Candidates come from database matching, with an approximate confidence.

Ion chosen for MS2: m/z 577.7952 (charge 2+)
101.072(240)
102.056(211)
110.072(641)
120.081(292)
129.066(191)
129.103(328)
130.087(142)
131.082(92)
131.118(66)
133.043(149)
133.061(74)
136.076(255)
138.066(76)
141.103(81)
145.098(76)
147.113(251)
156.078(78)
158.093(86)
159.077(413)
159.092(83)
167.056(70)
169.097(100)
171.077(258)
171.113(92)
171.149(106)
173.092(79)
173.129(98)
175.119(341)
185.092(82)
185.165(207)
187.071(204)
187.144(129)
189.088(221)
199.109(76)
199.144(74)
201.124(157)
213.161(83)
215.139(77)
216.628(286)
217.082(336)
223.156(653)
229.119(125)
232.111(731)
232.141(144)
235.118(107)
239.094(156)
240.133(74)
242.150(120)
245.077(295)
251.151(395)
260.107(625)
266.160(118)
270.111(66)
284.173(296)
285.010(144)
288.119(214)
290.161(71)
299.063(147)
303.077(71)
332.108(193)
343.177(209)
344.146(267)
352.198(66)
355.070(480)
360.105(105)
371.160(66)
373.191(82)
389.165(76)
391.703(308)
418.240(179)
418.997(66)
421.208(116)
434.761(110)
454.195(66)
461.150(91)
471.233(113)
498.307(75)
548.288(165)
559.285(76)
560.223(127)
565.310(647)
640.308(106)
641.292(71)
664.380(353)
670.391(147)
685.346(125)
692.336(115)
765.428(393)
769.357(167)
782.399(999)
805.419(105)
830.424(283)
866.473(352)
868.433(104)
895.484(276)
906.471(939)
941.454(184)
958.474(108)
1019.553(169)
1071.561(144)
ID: C(+57.02)VLPHMIER
Match confidence: 99%
Monoisotopic mass: 1153.5736 Da; Precursor mass error: +1.9 ppm; Intensity explained: 24%; Cleavages seen: 5 of 8; Protein's organism: Homo sapiens
Matched peaks: imm. E 102.06; imm. H 110.07; a1 133.04; y1-NH3 158.09; y1 175.12; a2 232.11; b2 260.11; y5++ 343.18; b3 373.19; y6++ 391.70; y4 548.29; y5 685.35; y6 782.40; y7 895.48

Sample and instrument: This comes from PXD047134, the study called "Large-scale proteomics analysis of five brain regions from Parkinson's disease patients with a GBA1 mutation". This one is from Homo sapiens. Sample conditions: material: brain tissue; clinical group: idiopathic Parkinson's disease. Digestion enzyme: trypsin. Run on Q Exactive HF, fragmented with HCD.